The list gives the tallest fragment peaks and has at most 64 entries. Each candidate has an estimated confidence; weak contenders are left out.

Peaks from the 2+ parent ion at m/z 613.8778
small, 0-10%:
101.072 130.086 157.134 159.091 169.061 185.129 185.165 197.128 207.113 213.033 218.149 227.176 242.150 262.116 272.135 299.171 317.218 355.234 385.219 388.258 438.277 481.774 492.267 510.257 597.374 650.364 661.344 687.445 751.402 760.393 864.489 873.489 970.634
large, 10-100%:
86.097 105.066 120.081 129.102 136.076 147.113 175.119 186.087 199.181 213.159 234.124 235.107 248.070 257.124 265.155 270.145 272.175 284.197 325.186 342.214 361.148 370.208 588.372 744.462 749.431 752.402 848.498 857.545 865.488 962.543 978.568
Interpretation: ANAILGVSLAVAK
Reliability: 99%
Modified residues: none
Monoisotopic mass: 1225.7394 Da
Bonds covered: 10 of 12
Source protein: Enolase (PSYICH_LOCUS12029, A0A9P0GK15)
Position in protein: 174-186
Species: Psylliodes chrysocephalus
Cleavage: one end was not made by the enzyme
Order not fixed by the main ion series: A1-N2, S8-L9
Fragment assignments: 257.12 b3, 186.09 b2, 744.46 y8, 857.55 y9, 86.10 immonium L/I, 370.21 b4, 342.21 a4, 129.10 y1-H2O, 147.11 y1, 284.20 int ILG, 588.37 y6, 242.15 int AVA, 970.63 y10, 218.15 y2, 299.17 int NAI, 388.26 y4, 687.45 y7, 169.06 b2-NH3, 355.23 int AILG, 317.22 y3, 130.09 y1-NH3

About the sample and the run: Organism(s): Psylliodes chrysocephalus. Conditions of this sample: material: whole body, adult females (pool of 4). Proteolysis was carried out with trypsin. Spectra from Q Exactive, fragmentation method HCD.